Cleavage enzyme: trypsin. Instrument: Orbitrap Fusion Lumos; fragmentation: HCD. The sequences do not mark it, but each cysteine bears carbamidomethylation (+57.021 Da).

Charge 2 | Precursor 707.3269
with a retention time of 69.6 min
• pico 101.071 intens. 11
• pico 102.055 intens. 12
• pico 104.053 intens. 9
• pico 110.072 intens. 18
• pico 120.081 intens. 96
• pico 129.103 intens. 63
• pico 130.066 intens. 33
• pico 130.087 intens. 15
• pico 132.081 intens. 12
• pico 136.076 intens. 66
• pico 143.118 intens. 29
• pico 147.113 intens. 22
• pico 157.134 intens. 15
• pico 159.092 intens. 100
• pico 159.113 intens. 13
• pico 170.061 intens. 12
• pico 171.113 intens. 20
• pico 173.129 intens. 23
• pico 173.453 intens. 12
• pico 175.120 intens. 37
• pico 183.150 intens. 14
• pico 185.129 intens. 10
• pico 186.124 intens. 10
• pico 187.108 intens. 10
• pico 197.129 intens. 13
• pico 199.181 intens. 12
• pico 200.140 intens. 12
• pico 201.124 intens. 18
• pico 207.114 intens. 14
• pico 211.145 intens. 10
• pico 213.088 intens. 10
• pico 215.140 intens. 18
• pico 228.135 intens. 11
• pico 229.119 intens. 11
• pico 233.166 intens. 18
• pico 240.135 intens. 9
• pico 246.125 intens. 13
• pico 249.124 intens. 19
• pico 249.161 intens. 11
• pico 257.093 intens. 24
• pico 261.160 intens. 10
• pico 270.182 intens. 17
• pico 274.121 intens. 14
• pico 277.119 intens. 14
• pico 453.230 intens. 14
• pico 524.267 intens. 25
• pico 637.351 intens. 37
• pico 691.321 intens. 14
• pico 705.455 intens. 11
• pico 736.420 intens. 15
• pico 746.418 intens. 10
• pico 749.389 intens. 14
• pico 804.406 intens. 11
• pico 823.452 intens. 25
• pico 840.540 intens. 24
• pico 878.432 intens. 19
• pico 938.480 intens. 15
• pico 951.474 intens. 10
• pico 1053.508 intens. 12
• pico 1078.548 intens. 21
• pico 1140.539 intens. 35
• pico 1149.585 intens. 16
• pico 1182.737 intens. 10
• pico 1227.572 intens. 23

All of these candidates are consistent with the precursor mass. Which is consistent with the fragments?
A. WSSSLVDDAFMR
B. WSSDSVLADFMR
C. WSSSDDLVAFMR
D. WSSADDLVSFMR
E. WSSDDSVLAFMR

E, that is, WSSDDSVLAFMR. In terms of matched b and y ions, the counts are 7 for A, 7 for B, 8 for C, 6 for D and 11 for E.

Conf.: confident
Peaks accounted for: 175.120 [y1], 453.230 [y3], 524.267 [y4], 637.351 [y5], 736.420 [y6], 823.452 [y7], 938.480 [y8], 1053.508 [y9], 1140.539 [y10], 1227.572 [y11], 274.121 [b2], 246.125 [a2], 104.053 [imm M], 120.081 [imm F], 159.092 [imm W]